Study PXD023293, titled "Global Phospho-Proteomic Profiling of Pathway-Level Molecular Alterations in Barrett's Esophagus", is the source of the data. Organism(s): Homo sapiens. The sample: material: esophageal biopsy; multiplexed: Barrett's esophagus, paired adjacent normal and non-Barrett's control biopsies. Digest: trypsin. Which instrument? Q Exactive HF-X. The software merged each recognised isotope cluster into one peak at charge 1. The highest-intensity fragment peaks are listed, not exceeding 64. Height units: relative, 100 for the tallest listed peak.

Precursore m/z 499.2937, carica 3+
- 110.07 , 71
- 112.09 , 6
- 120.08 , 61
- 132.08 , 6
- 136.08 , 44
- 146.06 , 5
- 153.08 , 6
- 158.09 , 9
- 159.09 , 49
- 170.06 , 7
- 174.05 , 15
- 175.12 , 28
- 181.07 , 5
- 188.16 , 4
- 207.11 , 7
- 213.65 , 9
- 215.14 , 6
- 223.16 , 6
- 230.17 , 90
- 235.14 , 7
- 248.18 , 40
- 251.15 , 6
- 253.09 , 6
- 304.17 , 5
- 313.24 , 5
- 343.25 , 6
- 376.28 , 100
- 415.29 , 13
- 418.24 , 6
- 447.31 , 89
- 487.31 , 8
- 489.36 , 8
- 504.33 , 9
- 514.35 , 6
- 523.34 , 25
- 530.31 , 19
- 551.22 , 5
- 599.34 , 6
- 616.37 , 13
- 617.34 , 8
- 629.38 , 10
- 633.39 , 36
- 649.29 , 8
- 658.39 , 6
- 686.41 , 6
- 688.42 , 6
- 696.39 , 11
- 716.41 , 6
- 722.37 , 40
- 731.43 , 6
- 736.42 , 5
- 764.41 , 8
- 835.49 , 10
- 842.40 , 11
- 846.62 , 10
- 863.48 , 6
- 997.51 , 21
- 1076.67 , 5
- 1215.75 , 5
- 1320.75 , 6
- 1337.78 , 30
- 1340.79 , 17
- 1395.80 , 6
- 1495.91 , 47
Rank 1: VGK[TMT6plex]DSFWAK[TMT6plex] (confidence 0.99)
Precursor mass error: -0.5 ppm
Bonds covered: 6 of 8
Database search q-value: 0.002
Stretches of unproven order: V1-K3
Fragment matches:
376.28,y1
447.31,y2
633.39,y3
514.35,b3
629.38,b4
716.41,b5
863.48,b6
616.37,y3-17
688.42,a5
835.49,a6
530.31,int GK[TMT6plex]D
617.34,int GK[TMT6plex]DS
120.08,imm F
159.09,imm W
230.17,whole tag